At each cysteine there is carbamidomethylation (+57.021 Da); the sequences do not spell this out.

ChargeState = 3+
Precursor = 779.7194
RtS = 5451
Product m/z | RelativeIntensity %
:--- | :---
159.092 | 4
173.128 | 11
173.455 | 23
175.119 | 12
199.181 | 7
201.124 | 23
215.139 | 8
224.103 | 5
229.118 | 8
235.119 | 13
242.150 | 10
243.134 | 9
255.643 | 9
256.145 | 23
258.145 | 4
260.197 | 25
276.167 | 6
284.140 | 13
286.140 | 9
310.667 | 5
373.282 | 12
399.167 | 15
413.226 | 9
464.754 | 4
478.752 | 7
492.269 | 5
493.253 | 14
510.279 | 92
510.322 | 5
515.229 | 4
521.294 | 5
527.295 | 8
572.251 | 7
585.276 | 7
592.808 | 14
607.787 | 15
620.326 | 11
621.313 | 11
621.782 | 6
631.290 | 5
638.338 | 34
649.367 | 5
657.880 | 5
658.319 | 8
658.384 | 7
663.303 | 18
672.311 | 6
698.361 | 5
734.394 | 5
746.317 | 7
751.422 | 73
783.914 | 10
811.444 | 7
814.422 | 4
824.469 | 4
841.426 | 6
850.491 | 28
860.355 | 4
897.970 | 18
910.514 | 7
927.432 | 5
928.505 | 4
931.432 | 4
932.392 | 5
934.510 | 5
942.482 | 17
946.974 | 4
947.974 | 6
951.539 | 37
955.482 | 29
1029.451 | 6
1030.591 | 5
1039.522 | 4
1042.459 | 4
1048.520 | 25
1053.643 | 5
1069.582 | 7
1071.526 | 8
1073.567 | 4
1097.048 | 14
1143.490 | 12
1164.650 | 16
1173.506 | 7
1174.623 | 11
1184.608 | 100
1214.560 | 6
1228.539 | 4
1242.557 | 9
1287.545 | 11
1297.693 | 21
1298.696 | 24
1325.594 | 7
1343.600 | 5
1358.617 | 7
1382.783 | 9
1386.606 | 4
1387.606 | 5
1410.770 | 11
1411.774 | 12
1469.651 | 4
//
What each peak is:
175.119	y1 +R
276.167	y2 +T
413.226	y3 +H
510.279	y4 +P
255.643	y4 2+
638.338	y5 +Q
751.422	y6 +L
850.491	y7 +V
951.539	y8 +T
1164.650	y11 +GGV
783.914	y14 2+ +RMD
841.426	y15 2+ +D
897.970	y16 2+ +L
955.482	y17 2+ +D
1048.520	y18 2+ +W
1097.048	y19 2+ +P
927.432	b8
1173.506	b10 +MD
1287.545	b12 +GG
1386.606	b13 +V
492.269	y4-H2O
493.253	y4-NH3
620.326	y5-H2O
621.313	y5-NH3
310.667	y5-H2O 2+
734.394	y6-NH3
934.510	y8-NH3
946.974	y17-NH3 2+
1039.522	y18-H2O 2+
224.103	b3-H2O
1469.651	b14-H2O
1358.617	a13
173.128	VT-CO internal
201.124	VT internal
229.118	DL internal
235.119	PH internal
242.150	LQ internal
256.145	PW-CO internal
258.145	GVT internal
284.140	PW internal
399.167	PWD internal
159.092	Imm-W
1387.606	b13 iso1
Peptide call: GSPWDLDRMDGGVTVLQPHTR
Assignment confidence: 0.99
Other candidates: none
Formula: C100H157N31O32S
Calculated mass: 2336.1332 Da
Precursor error: +1.4 ppm
Explained intensity: 53%
Bond coverage: 17 of 20
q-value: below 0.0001
Protein's organism: Fusobacterium nucleatum
Measured neutral mass: 2336.136 Da

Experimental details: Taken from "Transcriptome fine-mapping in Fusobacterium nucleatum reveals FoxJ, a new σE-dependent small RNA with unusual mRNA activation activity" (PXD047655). Sampled organism(s): Fusobacterium nucleatum subsp. nucleatum ATCC 23726. Recorded for this sample: strain: ATCC 23726; material: cells; genome: NZ_CP028109.1. Protease used: trypsin. Instrument: Orbitrap Fusion (fragmentation by HCD).